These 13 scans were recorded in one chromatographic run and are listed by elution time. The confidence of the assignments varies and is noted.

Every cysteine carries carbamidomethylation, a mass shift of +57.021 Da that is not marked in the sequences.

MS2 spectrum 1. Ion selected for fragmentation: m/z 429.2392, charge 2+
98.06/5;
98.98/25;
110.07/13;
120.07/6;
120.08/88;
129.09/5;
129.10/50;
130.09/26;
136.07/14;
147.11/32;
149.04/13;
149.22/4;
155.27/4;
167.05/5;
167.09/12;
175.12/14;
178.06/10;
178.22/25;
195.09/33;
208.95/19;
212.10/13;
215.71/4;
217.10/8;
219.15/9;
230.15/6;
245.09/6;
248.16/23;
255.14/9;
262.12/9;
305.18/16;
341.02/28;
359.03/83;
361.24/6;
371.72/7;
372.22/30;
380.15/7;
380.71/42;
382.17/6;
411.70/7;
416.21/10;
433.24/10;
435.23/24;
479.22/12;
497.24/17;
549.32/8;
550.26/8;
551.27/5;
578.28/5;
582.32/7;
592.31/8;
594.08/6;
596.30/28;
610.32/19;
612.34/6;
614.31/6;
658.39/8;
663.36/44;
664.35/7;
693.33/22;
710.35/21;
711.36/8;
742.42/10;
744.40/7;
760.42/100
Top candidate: PPNSTLTK
Confidence: almost certain
Mods: none; Species: Homo sapiens; Precursor neutral mass: 856.464 Da; Specificity: one end was not made by the enzyme
Peak assignments: y1 147.11, y2 248.16, y3 361.24, y5 549.32, y7 760.42, y7 2+ 380.71, b5 497.24, b6 610.32, b7 711.36, y1-H2O 129.10, y1-NH3 130.09, y2-H2O 230.15, b5-H2O 479.22, b6-H2O 592.31, a6 582.32, internal-NSTL 416.21

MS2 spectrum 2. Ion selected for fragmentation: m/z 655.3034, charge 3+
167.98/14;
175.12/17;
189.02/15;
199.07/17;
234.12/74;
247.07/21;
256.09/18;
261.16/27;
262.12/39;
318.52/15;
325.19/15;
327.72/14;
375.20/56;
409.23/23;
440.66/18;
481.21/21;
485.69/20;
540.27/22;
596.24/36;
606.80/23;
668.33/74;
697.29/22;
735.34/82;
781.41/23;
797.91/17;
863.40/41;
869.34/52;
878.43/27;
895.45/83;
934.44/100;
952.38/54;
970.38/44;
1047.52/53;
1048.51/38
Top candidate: HAGSGADTGDTVNIGDVSYK
Confidence: highly likely
Mods: none; Species: Homo sapiens; Precursor neutral mass: 1962.888 Da; Specificity: one end was not made by the enzyme
Peak assignments: y6 668.33, y7 781.41, y8 895.45, b6 481.21, b7 596.24, b8 697.29, b10 869.34, b11 970.38, b11 2+ 485.69, y8-NH3 878.43, b11-H2O 952.38

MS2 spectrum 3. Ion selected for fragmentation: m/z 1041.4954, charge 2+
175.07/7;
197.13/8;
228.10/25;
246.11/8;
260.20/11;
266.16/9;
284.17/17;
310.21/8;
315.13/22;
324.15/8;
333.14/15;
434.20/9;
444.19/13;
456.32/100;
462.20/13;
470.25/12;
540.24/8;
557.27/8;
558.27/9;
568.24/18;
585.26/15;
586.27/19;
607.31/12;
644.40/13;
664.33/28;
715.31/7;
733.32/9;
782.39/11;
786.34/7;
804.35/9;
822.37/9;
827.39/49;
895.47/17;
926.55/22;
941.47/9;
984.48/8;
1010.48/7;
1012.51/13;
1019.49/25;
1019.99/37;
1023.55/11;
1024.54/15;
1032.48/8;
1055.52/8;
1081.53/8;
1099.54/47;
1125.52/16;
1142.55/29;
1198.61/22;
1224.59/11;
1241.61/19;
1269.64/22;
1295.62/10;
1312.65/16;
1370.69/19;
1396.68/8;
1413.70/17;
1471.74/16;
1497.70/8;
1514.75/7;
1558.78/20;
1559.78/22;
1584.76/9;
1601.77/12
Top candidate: SSASFSTTAVSARYGHWHK at M+2
Confidence: highly likely
Mods: none; Species: Homo sapiens; Precursor neutral mass: 2080.976 Da (M+2 peak)
Peak assignments: y2 284.17, y3 470.25, y4 607.31, y5 664.33, y6 827.39, b2 175.07, b3 246.11, b4 333.14, y2-H2O 266.16, b3-H2O 228.10, b4-H2O 315.13, b5-H2O 462.20, b9-H2O 822.37

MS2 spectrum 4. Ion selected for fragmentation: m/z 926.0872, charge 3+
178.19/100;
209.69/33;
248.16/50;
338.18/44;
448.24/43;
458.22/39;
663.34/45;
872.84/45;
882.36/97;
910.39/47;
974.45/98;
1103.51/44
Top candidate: AKEEAEEVAEEEAEKEPQDWAETK at M+1
Confidence: about even
Precursor neutral mass: 2775.240 Da (M+1 peak)
Peak assignments: y2 248.16, y4 448.24, y8 974.45, b4 458.22

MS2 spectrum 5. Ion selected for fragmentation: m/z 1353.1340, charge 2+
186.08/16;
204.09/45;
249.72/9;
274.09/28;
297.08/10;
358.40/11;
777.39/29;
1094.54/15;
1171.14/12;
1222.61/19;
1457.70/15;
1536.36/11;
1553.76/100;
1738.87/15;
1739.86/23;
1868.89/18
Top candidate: YEACLSLEGQPPHQGQCVAFVTGR at M+1
Confidence: about even
Precursor neutral mass: 2704.253 Da (M+1 peak)
Peak assignments: y10 1094.54, y11 1222.61, y14 1553.76, y14 2+ 777.39, y16 1738.87

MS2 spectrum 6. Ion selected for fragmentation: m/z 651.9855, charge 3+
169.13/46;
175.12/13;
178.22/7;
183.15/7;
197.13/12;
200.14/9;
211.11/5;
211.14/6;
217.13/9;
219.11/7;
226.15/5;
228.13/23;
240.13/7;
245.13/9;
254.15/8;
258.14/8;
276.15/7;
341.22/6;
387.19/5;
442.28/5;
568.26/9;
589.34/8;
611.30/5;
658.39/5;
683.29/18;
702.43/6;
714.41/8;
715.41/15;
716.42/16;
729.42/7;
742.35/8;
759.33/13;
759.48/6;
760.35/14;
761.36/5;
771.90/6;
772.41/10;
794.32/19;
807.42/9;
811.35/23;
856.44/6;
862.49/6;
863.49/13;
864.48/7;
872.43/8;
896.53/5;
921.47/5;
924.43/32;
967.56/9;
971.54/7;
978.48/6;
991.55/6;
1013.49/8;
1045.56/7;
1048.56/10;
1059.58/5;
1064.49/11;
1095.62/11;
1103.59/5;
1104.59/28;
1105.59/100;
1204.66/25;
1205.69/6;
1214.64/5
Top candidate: EKEELMLRLQ(deam)DYEEK
Confidence: more likely than not
Could also be: EKEELMLRLQDYEEK at M+1 - less likely
Species: Homo sapiens; Precursor neutral mass: 1952.935 Da
Peak assignments under the best match: y2 276.15, y4 568.26, y5 683.29, b2 258.14, b3 387.19, b6 760.35, y6-H2O 794.32, y8-NH3 1064.49, b2-H2O 240.13, b5-H2O 611.30, b6-H2O 742.35

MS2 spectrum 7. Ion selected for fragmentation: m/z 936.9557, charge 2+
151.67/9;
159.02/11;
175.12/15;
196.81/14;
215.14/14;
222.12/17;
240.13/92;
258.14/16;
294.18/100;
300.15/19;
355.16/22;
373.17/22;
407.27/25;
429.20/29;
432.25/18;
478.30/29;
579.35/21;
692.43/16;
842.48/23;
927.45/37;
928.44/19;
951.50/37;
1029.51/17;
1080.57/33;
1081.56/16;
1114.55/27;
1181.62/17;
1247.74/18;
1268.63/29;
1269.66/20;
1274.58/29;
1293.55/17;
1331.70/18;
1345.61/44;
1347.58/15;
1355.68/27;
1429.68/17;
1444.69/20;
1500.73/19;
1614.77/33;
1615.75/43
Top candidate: EKDGSSSTEMQLTAIFK at M+1
Confidence: almost certain
Mods: none; Species: Homo sapiens; Precursor neutral mass: 1871.897 Da (M+1 peak)
Peak assignments: y2 294.18, y3 407.27, y4 478.30, y5 579.35, y6 692.43, y9 1080.57, y10 1181.62, y11 1268.63, y12 1355.68, y15 1614.77, b2 258.14, b3 373.17, b12 1293.55, b2-H2O 240.13, b3-H2O 355.16, parent-H2O 2+ 927.45, internal-LT 215.14

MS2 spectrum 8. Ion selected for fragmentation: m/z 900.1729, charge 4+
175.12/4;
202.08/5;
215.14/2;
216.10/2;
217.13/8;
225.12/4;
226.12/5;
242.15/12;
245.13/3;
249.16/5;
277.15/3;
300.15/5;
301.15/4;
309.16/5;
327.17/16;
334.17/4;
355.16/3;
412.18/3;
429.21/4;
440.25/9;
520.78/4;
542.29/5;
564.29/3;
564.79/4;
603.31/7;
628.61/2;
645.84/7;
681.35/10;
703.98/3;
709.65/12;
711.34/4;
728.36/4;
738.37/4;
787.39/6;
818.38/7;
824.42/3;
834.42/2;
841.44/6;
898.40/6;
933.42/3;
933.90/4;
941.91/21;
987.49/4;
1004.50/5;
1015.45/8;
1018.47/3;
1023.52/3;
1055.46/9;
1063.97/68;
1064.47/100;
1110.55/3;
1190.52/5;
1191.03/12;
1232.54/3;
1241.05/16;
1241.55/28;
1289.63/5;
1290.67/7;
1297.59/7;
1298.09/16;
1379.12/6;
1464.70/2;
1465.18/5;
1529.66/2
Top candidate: IQSNVEGLYLTD(-h2o)GVPFSCCNPHSPRPCLQNR
Confidence: more likely than not
Precursor neutral mass: 3596.662 Da
Peak assignments: y1 175.12, y6 787.39, y8 2+ 520.78, y9 2+ 564.29, y11 2+ 681.35, y12 2+ 738.37, y13 2+ 818.38, y14 2+ 898.40, y15 2+ 941.91, y16 2+ 1015.45, y17 2+ 1063.97, y17 3+ 709.65, y20 2+ 1190.52, y21 2+ 1241.05, y22 2+ 1297.59, y23 2+ 1379.12, b2 242.15, b5 542.29, b7 728.36, b8 841.44, b9 1004.50, y8-NH3 1023.52, y9-NH3 1110.55, y17-NH3 2+ 1055.46, y21-NH3 2+ 1232.54, b2-NH3 225.12, b7-NH3 711.34, internal-SN 202.08, internal-LT 215.14, internal-QS 216.10, internal-PF-CO 217.13, internal-PF 245.13, internal-LY-CO 249.16, internal-LY 277.15, internal-EGL 300.15, internal-SNV 301.15, internal-GLY 334.17, internal-TD(-h2o)GV 355.16, internal-QSNV 429.21, y9 2+ 13C 564.79, y17 2+ 13C 1064.47, y20 2+ 13C 1191.03, y21 2+ 13C 1241.55, y22 2+ 13C 1298.09

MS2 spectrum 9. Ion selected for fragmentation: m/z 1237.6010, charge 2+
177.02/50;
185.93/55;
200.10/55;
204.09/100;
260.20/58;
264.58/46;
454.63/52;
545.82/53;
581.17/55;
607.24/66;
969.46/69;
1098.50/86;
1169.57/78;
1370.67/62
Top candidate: AQYEDIANRSRAEAESMYQIK at M+1
Confidence: highly likely
Mods: none; Species: Homo sapiens; Precursor neutral mass: 2473.187 Da (M+1 peak)
Peak assignments: y2 260.20, y8 969.46, y9 1098.50, y10 1169.57, b2 200.10, b5 607.24

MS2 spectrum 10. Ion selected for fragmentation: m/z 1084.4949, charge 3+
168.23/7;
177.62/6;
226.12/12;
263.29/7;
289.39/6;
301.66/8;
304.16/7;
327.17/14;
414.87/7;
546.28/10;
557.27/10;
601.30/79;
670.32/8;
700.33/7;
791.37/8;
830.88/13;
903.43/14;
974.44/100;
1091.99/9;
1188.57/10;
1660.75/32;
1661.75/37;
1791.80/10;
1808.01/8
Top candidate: LCLSTDAAAPQTMVMPGGCTTIPESDLEER at M+1
Confidence: about even
Precursor neutral mass: 3250.463 Da (M+1 peak)
Peak assignments: y2 304.16, y4 546.28, y8 974.44, y10 1188.57, y15 1660.75, y15 2+ 830.88, y16 1791.80, b9 903.43, b5-H2O 557.27, internal-PQ 226.12, internal-PQT 327.17, y15 13C 1661.75

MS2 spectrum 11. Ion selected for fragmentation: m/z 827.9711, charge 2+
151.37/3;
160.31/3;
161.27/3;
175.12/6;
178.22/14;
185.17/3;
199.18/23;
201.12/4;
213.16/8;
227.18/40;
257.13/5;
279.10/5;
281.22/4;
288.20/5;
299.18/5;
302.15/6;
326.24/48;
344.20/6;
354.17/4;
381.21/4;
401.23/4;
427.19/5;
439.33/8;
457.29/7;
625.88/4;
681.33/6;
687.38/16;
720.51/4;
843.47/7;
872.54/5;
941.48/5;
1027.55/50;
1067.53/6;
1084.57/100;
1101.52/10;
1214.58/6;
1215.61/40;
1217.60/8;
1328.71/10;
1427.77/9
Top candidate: LIVLMGPSGVGVNELR at M+1
Confidence: almost certain
Mods: none; Species: Homo sapiens; Precursor neutral mass: 1653.928 Da (M+1 peak)
Peak assignments: y1 175.12, y2 288.20, y6 687.38, y8 843.47, y10 1027.55, y11 1084.57, y12 1215.61, y13 1328.71, y14 1427.77, b2 227.18, b3 326.24, b4 439.33, a2 199.18, internal-IV-CO 185.17, internal-IV 213.16, internal-LMG 302.15, internal-VLM 344.20

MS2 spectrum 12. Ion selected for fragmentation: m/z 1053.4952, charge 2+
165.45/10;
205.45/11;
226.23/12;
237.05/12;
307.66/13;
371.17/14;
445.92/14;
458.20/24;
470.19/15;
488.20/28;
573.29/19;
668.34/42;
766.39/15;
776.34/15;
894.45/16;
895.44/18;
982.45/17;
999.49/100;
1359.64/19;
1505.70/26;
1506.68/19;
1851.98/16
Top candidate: SPSTDIFDMIPFSPISHQS
Confidence: highly likely
Mods: none; Species: Homo sapiens; Precursor neutral mass: 2104.976 Da; Specificity: one end was not made by the enzyme
Peak assignments: y3 371.17, y4 458.20, y6 668.34, y9 999.49, y13 1505.70, b5 488.20, b5-H2O 470.19

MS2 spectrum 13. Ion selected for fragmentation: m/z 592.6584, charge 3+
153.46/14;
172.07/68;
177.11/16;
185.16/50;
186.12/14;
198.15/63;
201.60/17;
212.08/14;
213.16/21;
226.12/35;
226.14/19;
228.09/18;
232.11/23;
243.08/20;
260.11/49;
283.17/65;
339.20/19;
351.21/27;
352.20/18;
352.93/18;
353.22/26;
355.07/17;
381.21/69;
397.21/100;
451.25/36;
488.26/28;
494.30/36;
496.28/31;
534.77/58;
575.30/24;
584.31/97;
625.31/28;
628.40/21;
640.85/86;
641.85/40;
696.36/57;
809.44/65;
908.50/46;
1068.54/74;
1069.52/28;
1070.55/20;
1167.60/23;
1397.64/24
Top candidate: none found
Precursor neutral mass: 1774.953 Da

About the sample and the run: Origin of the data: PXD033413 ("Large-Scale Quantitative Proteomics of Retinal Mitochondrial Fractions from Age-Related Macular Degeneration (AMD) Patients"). Organism of origin: Homo sapiens. Recorded for this sample: material: retinal pigment epithelium, organelle-enriched fraction; clinical group: early AMD (Minnesota Grading System stage 2). The protein sample was treated with trypsin for digestion. Which instrument? Orbitrap Fusion Lumos.